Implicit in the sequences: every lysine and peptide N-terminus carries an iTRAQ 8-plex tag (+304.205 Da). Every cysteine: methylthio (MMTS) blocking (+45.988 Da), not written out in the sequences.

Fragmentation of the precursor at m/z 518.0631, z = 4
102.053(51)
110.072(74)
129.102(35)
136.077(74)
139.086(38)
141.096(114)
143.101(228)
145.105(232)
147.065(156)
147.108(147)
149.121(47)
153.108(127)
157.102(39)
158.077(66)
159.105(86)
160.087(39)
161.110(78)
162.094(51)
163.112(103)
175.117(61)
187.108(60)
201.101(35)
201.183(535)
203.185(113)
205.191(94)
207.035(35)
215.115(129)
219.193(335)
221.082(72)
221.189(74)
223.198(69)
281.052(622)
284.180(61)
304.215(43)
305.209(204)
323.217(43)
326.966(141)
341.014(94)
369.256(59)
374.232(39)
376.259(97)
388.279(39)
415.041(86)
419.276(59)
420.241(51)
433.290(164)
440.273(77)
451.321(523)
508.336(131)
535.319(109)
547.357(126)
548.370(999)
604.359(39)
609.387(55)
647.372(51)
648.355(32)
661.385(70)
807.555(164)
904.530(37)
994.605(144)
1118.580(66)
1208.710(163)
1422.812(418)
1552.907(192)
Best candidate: AKGEVDVDVPK
Confidence: 99%
Alternative assignments: none close
Mods: only the fixed ones; Calculated mass: 2068.2296 Da; Mass error: -3.1 ppm; Bonds covered: 6 of 10; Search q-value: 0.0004; Taxon: Homo sapiens; Precursor neutral mass: 2068.223 Da
Peak assignments:
102.053(51) [unknown]
110.072(74) [unknown]
129.102(35) [unknown]
136.077(74) [unknown]
139.086(38) [unknown]
141.096(114) [unknown]
143.101(228) [unknown]
145.105(232) [unknown]
147.065(156) [unknown]
147.108(147) [unknown]
149.121(47) [unknown]
153.108(127) [unknown]
157.102(39) [unknown]
158.077(66) [unknown]
159.105(86) [unknown]
160.087(39) [unknown]
161.110(78) [unknown]
162.094(51) [unknown]
163.112(103) [unknown]
175.117(61) [unknown]
187.108(60) [unknown]
201.101(35) [unknown]
201.183(535) [unknown]
203.185(113) [unknown]
205.191(94) [unknown]
207.035(35) [unknown]
215.115(129) [unknown]
219.193(335) [unknown]
221.082(72) [unknown]
221.189(74) [unknown]
223.198(69) [unknown]
281.052(622) [unknown]
284.180(61) [unknown]
304.215(43) [unknown]
305.209(204) [unknown]
323.217(43) [unknown]
326.966(141) [unknown]
341.014(94) [unknown]
369.256(59) [unknown]
374.232(39) [unknown]
376.259(97) [unknown]
388.279(39) [unknown]
415.041(86) [unknown]
419.276(59) [unknown]
420.241(51) [unknown]
433.290(164) [b3(2+)]
440.273(77) [unknown]
451.321(523) [y1]
508.336(131) [unknown]
535.319(109) [unknown]
547.357(126) [unknown]
548.370(999) [y2]
604.359(39) [unknown]
609.387(55) [unknown]
647.372(51) [unknown]
648.355(32) [unknown]
661.385(70) [unknown]
807.555(164) [unknown]
904.530(37) [unknown]
994.605(144) [b4]
1118.580(66) [unknown]
1208.710(163) [b6]
1422.812(418) [b8]
1552.907(192) [unknown]

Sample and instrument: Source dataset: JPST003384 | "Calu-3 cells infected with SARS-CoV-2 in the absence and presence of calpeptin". Biological source: Homo sapiens. Sample conditions: strain: Calu-3; material: cells. The sample was digested using trypsin. What were the spectra measured on? TripleTOF 5600.